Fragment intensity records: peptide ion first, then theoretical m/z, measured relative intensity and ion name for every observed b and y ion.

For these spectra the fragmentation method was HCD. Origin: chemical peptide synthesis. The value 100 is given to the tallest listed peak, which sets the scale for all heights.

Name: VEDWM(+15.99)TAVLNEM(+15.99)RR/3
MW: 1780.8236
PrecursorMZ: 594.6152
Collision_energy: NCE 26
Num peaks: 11
175.119 1 y1
229.118 23 b2
344.145 8 b3
417.716 1 y6++
467.250 2 y7++
502.769 4 y8++
553.293 15 y9++
626.810 17 y10++
719.850 20 y11++
777.364 100 y12++
841.885 44 y13++

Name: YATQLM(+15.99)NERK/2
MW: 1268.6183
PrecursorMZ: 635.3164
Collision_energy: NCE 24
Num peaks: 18
147.113 4 y1
235.108 20 b2
303.214 18 y2
336.155 7 b3
432.257 3 y3
464.214 7 b4
467.742 11 y7++
518.266 100 y8++
546.299 9 y4
553.785 26 y9++
562.264 13 b9++
577.298 5 b5
693.335 23 y5
806.419 29 y6
934.477 18 y7
967.419 7 b8
1035.525 22 y8
1123.520 6 b9

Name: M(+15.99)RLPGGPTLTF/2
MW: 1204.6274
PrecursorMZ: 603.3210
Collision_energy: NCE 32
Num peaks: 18
166.086 39 y1
267.134 88 y2
304.144 15 b2
314.665 7 b6++
363.192 8 b7++
380.218 2 y3
413.716 35 b8++
417.228 34 b3
470.258 10 b9++
520.781 23 b10++
571.302 22 b5
578.318 3 y5
628.324 75 b6
725.376 1 b7
789.414 9 y8
826.424 100 b8
939.508 63 b9
1040.556 8 b10

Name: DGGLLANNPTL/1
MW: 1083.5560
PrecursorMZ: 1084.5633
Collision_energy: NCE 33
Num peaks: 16
132.102 1 y1
173.056 2 b2
230.077 38 b3
233.150 15 y2
330.202 100 y3
343.161 75 b4
444.245 19 y4
456.245 29 b5
527.282 20 b6
558.288 3 y5
629.325 2 y6
641.325 8 b7
742.409 2 y7
755.368 8 b8
852.421 1 b9
953.469 1 b10

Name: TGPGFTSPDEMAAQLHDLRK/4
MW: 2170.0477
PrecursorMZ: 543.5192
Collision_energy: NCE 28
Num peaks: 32
147.113 1 y1
159.076 5 b2
303.214 1 y2
313.151 2 b4
334.696 1 y5++
351.205 1 y9+++
391.238 2 y6++
394.885 3 y10+++
416.298 5 y3
455.267 2 y7++
460.219 8 b5
490.785 16 y8++
508.593 100 y13+++
526.304 51 y9++
531.325 3 y4
537.603 12 y14+++
561.267 6 b6
591.824 32 y10++
639.316 1 y17+++
648.299 7 b7
656.346 23 y11++
668.384 5 y5
671.667 5 y18+++
713.859 23 y12++
762.385 44 y13++
781.468 2 y6
805.901 4 y14++
856.425 2 y15++
860.378 4 b9
909.526 1 y7
980.564 1 y8
989.421 6 b10

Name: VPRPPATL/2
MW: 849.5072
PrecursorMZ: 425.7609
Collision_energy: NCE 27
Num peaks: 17
132.102 51 y1
197.128 5 b2
225.645 4 b4++
233.150 50 y2
274.171 1 b5++
309.690 13 b6++
353.230 13 b3
360.214 17 b7++
376.227 77 y7++
401.239 1 y4
450.282 3 b4
498.292 19 y5
547.335 1 b5
618.372 100 b6
654.393 20 y6
719.420 68 b7
751.446 80 y7

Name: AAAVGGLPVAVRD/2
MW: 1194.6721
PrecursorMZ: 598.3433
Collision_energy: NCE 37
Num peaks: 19
134.045 1 y1
143.081 52 b2
214.119 88 b3
290.146 6 y2
313.187 4 b4
328.690 7 y6++
370.208 5 b5
385.232 1 y7++
389.214 4 y3
427.230 3 b6
460.251 8 y4
540.314 1 b7
559.320 3 y5
656.373 92 y6
769.457 7 y7
826.478 21 y8
883.500 100 y9
982.568 17 y10
1053.605 6 y11

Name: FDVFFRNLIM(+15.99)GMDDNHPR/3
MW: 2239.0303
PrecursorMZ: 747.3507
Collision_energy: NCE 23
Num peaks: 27
175.119 11 y1
262.140 12 y4++
263.103 31 b2
272.172 92 y2
319.654 11 y5++
362.171 29 b3
471.198 24 y8++
520.272 26 b8++
523.274 19 y4
544.716 54 y9++
576.814 32 b9++
601.258 11 y10++
638.300 8 y5
650.331 36 b10++
678.842 32 b11++
753.327 63 y6
792.872 32 y13++
866.406 48 y14++
884.368 8 y7
939.941 100 y15++
941.389 62 y8
984.940 52 b16++
989.475 48 y16++
1039.536 33 b8
1046.988 10 y17++
1088.425 55 y9
1152.620 25 b9

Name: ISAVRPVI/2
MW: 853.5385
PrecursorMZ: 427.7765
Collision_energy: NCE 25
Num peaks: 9
132.102 24 y1
201.123 22 b2
371.229 3 b4
371.235 3 y7++
484.324 9 y4
583.393 16 y5
654.430 54 y6
723.451 11 b7
741.462 100 y7

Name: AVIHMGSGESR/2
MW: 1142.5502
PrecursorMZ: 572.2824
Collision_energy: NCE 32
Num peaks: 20
171.113 17 b2
175.119 4 y1
262.151 25 y2
284.197 3 b3
421.256 23 b4
430.688 100 y8++
448.215 3 y4
487.230 35 y9++
535.247 6 y5
536.764 5 y10++
552.296 9 b5
592.269 67 y6
609.318 1 b6
696.350 1 b7
723.309 91 y7
753.371 1 b8
860.368 54 y8
882.414 4 b9
969.446 1 b10
973.452 14 y9

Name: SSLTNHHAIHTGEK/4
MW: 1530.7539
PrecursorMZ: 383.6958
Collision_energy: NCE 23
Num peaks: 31
147.113 6 y1
175.071 19 b2
217.616 1 y4++
276.155 1 y2
286.145 6 y5++
288.155 1 b3
298.159 2 y8+++
333.177 4 y3
342.687 1 y6++
343.846 2 y9+++
366.853 1 b10+++
378.206 5 y7++
381.860 5 y10+++
389.186 1 b7++
415.543 48 y11+++
419.543 1 b12+++
424.704 1 b8++
434.225 9 y4
446.735 11 y8++
453.237 100 y12+++
462.557 1 b13+++
482.248 41 y13+++
515.265 11 y9++
571.283 8 y5
572.286 16 y10++
622.810 44 y11++
628.810 1 b12++
679.352 1 y12++
684.367 3 y6
755.405 3 y7
892.464 3 y8

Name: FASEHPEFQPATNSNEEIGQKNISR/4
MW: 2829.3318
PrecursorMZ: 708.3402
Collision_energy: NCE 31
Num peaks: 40
175.119 6 y1
219.113 22 b2
262.151 8 y2
306.145 2 b3
375.235 4 y3
399.674 4 b7++
401.730 4 y7++
458.272 8 y8++
473.209 8 b8++
489.278 14 y4
522.793 4 y9++
537.238 18 b9++
572.246 17 b5
585.764 6 b10++
586.631 43 y16+++
617.373 8 y5
621.283 3 b11++
644.336 9 y11++
669.299 1 b6
671.807 1 b12++
687.852 21 y12++
744.874 23 y13++
772.344 1 b14++
795.398 64 y14++
798.342 12 b7
802.453 25 y7
819.375 2 b22+++
830.916 21 y15++
871.416 27 y23+++
879.442 100 y16++
895.095 6 y24+++
915.537 11 y8
945.410 26 b8
1044.580 5 y9
1073.469 36 b9
1130.054 3 y20++
1173.622 3 y10
1241.559 2 b11
1287.665 3 y11
1374.697 3 y12

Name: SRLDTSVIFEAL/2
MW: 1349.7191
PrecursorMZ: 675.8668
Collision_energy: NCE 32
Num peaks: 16
132.102 17 y1
203.139 24 y2
332.182 3 y3
380.203 6 b7++
436.745 13 b8++
472.251 5 b4
479.250 4 y4
510.280 5 b9++
573.299 1 b5
574.801 2 b10++
660.331 9 b6
759.400 68 b7
872.484 100 b8
1019.552 34 b9
1148.595 34 b10
1219.632 8 b11